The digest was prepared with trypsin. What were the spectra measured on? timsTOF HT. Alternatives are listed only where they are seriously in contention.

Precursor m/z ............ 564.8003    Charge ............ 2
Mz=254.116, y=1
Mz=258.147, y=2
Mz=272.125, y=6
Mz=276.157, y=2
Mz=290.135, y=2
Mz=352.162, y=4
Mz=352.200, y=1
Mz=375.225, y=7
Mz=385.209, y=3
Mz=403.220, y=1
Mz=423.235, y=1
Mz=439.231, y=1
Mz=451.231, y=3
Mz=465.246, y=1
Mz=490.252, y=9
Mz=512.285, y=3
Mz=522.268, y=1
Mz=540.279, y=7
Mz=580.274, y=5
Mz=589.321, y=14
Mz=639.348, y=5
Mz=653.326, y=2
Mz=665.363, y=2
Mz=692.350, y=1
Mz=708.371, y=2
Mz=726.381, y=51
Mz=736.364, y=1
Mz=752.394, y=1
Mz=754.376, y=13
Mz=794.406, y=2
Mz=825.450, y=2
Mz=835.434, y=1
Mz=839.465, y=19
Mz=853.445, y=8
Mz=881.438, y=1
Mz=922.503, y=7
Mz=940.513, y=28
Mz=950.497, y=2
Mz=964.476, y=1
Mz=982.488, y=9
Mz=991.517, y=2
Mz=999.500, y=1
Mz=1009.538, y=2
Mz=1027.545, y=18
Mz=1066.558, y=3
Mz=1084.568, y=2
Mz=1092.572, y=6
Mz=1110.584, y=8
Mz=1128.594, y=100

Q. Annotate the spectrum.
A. 276.157: y2 +EK, 375.225: y3 +V, 490.252: y4 +D, 589.321: y5 +V, 726.381: y6 +H, 839.465: y7 +I, 940.513: y8 +T, 1027.545: y9 +S, 290.135: b3 +TST, 403.220: b4 +I, 540.279: b5 +H, 639.348: b6 +V, 754.376: b7 +D, 853.445: b8 +V, 982.488: b9 +E, 258.147: y2-H2O, 708.371: y6-H2O, 922.503: y8-H2O, 1009.538: y9-H2O, 272.125: b3-H2O, 385.209: b4-H2O, 522.268: b5-H2O, 736.364: b7-H2O, 835.434: b8-H2O, 964.476: b9-H2O, 512.285: a5, 825.450: a8, 1128.594: p, 352.162: int HVD, 352.200: int TIH, 439.231: int STIH, 451.231: int HVDV, 465.246: int IHVD

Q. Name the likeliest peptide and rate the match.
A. TSTIHVDVEK (almost certain, 99%)

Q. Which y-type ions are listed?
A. y2, y3, y4, y5, y6, y7, y8 and y9.

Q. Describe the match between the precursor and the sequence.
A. The calculated m/z is 564.7984, so the error is +3.4 ppm.

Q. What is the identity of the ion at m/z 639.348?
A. At m/z 639.348 the ion is b6, which denotes the first 6 residues (TSTIHV), charge 1+.

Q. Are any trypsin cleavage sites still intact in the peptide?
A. Zero.